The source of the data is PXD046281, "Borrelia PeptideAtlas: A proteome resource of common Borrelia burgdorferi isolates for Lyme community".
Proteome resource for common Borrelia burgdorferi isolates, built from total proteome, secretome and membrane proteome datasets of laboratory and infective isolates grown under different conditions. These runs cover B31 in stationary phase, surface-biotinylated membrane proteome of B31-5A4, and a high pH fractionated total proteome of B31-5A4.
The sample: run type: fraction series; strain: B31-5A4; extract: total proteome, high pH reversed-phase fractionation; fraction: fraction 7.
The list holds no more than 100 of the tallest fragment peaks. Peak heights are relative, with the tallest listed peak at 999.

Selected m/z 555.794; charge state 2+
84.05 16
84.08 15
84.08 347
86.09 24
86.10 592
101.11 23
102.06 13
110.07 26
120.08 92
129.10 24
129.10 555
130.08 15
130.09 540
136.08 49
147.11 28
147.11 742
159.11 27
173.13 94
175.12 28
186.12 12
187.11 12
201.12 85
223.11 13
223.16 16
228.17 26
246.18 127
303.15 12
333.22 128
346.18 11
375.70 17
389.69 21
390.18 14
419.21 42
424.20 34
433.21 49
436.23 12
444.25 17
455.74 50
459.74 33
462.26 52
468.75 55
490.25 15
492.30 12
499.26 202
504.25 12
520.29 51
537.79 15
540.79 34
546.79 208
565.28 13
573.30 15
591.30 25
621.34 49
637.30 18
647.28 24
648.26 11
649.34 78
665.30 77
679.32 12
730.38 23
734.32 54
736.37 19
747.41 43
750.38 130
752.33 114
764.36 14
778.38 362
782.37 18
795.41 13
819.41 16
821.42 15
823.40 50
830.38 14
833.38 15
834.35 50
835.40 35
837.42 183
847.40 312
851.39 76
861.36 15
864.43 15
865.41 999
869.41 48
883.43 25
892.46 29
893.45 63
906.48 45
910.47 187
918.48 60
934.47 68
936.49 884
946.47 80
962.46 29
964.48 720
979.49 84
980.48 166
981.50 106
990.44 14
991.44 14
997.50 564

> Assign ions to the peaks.
84.08 = imm. K-NH3; 86.10 = imm. L/I; 101.11 = imm. K; 129.10 = y1-H2O+; 130.09 = y1-NH3+; 147.11 = y1+; 159.11 = int. SV-CO; 187.11 = int. SV; 228.17 = y2-H2O+; 246.18 = y2+; 333.22 = y3+; 389.69 = b7++; 424.20 = b8-H2O++; 433.21 = b8++; 490.25 = y9-H2O++; 499.26 = y9++; 546.79 = parent-H2O++; 750.38 = a7+; 778.38 = b7+; 837.42 = a8+; 847.40 = b8-H2O+; 851.39 = y8-H2O+; 865.41 = b8+; 869.41 = y8+; 936.49 = a9+; 946.47 = b9-H2O+; 964.48 = b9+; 979.49 = y9-H2O+; 980.48 = y9-NH3+; 997.50 = y9+

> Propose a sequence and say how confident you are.
IKNT[Phospho]GIASVK
ID confidence: 0.90

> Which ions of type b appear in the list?
b7, b8 and b9.

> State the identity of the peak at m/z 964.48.
m/z 964.48 represents b9+, namely the first 9 residues (IKNTGIASV), charge 1+.